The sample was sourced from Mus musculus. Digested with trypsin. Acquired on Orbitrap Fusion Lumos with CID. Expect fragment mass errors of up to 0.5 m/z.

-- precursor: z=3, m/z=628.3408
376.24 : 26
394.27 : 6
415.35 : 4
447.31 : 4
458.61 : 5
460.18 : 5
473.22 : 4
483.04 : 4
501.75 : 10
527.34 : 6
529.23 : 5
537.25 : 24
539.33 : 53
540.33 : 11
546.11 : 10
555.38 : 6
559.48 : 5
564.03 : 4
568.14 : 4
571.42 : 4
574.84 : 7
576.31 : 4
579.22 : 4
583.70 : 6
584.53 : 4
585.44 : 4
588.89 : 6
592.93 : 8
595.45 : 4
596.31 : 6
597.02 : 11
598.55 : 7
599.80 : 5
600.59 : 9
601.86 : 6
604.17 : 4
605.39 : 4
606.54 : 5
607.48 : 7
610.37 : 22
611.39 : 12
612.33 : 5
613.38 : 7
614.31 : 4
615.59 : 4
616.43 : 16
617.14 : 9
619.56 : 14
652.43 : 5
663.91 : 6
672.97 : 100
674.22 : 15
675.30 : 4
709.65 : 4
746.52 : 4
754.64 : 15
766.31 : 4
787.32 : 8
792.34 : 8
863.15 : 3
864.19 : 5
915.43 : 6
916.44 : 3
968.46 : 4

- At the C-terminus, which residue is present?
  K, lysine.

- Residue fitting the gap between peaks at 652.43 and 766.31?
  Difference 113.88, in line with asparagine (N) (residue mass 114.04).

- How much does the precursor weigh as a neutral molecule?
  Taking the proton mass 1.00728 off the m/z and then multiplying by 3 gives 1882.001 Da.

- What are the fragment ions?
  m/z 376.24: y1 +K(+229.16)
m/z 539.33: y2 +Y
m/z 652.43: y3 +L
m/z 766.31: y4 +N
m/z 968.46: y6 +SD
m/z 546.11: b3 +(+229.16)-NAM
m/z 674.22: b4 +Q
m/z 787.32: b5 +I
m/z 915.43: b6 +Q
m/z 501.75: b7^2+ +S
m/z 616.43: b9^2+ +DN
m/z 672.97: b10^2+ +L
m/z 754.64: b11^2+ +Y
m/z 529.23: b3-NH3
m/z 540.33: y2 iso1
m/z 675.30: b4 iso1
m/z 916.44: b6 iso1

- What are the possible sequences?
  (+229.16)-NAMQIQSDNLYK(+229.16) (prob. 99%)

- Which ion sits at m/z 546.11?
  The ion observed at m/z 546.11 is b3. It represents the first 3 residues (NAM), charge 1+.

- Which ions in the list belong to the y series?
  y1, y2, y3, y4 and y6.

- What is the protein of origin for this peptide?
  Nebulin (Neb, A0A571BF58), residues 1665 to 1676.